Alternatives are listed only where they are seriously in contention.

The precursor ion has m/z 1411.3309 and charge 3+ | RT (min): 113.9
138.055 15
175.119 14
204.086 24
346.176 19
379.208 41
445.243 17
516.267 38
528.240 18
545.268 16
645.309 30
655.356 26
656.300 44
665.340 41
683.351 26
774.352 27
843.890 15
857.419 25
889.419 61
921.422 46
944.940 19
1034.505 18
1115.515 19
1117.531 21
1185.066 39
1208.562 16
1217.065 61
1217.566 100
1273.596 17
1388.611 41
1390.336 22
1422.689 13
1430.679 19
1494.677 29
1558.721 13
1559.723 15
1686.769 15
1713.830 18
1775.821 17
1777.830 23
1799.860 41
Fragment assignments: 175.119 y1, 379.208 y3, 516.267 y4, 645.309 y5, 774.352 y6, 921.422 y7, 1034.505 y8, 1494.677 y12, 1777.830 y15, 889.419 y15 2+, 1217.065 y22 2+, 1422.689 y26 2+, 346.176 b3, 445.243 b4, 683.351 b6, 1115.515 b10, 1388.611 b13, 1558.721 b15, 1686.769 b16, 843.890 b16 2+, 1799.860 b17, 1430.679 y12-CH4SO, 1713.830 y15-CH4SO, 857.419 y15-CH4SO 2+, 944.940 y16-NH3 2+, 1185.066 y22-CH4SO 2+, 1208.562 y22-NH3 2+, 665.340 b6-H2O, 655.356 a6, 528.240 internal PGTSGQ, 1217.566 y22 2+ M+1, 1559.723 b15 M+1
ID: TPFVTHPGYDTGN[Deamidated]GIQLPGTSGQQPSVGQQM[Oxidation]IFEEHGFR
Probability: 85%
Elemental formula: C186H275N51O61S; Error: +0.1 ppm; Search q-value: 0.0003; Organism: Homo sapiens; Order not shown by the fragments: T1-F3, T5-H6, P7-D10, T11-N13, G14-I15, P18-Q24, P25-V27, G28-M31, G37-F38

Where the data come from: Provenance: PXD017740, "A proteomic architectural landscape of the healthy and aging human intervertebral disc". Material from Homo sapiens was analysed. Experimental condition: material: intervertebral disc; extract: 4M guanidine hydrochloride extract, tryptic peptides; fraction: high pH reversed-phase fraction 2. The digestion used trypsin. MS/MS on Orbitrap Fusion Lumos, fragmentation by HCD.